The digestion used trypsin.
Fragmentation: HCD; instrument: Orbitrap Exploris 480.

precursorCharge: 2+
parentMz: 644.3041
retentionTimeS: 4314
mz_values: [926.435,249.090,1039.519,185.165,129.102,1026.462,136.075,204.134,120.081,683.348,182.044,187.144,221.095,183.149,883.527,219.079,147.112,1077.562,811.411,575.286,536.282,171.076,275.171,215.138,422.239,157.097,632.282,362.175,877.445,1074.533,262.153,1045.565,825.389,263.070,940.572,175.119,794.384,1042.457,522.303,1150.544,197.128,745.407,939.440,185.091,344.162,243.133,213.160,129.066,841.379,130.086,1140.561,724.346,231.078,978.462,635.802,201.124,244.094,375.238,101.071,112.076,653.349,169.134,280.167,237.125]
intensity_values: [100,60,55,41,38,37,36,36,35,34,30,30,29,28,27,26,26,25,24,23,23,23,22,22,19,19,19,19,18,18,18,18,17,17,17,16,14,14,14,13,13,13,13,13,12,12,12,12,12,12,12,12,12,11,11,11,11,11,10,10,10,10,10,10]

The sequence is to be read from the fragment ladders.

Precursor at m/z 644.3041 and 2+, hence neutral mass 1286.594 Da.

y fragments, read from the C-terminus, starting with one water and one proton (19.018):
y1 147.112: +128.094 = K
y2 204.134: +57.022 = G
y3 275.171: +71.037 = A
y4 422.239: +147.068 = F
y5 536.282: +114.043 = N
y6 683.348: +147.066 = F
y7 811.411: +128.063 = Q
y8 926.435: +115.024 = D
y9 1039.519: +113.084 = L/I
y10 1140.561: +101.042 = T
Last y ion to MH+: 147.04 = M(+15.99)

Beginning at a proton (1.007), read the b ions from the N-terminus:
b2 249.090: +248.083 = tentatively M(+15.99) + T, order unknown
b3 362.175: +113.085 = L/I

Peptide: M[Oxidation]TIDQFNFAGK | calculated mass: 1286.597 Da. These steps cannot tell L from I.

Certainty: 99%
Ions assigned: 101.071 [Q immonium], 120.081 [F immonium], 129.066 [internal AG], 129.102 [y1-H2O+], 130.086 [y1-NH3+], 147.112 [y1+], 185.091 [b2-CH4SO+], 187.144 [internal TI-CO], 197.128 [internal TI-H2O], 204.134 [y2+], 215.138 [internal TI], 221.095 [a2+], 231.078 [b2-H2O+], 244.094 [internal DQ], 249.090 [b2+], 275.171 [y3+], 344.162 [b3-H2O+], 362.175 [b3+], 422.239 [y4+], 536.282 [y5+], 683.348 [y6+], 794.384 [y7-NH3+], 811.411 [y7+], 926.435 [y8+], 1039.519 [y9+], 1140.561 [y10+]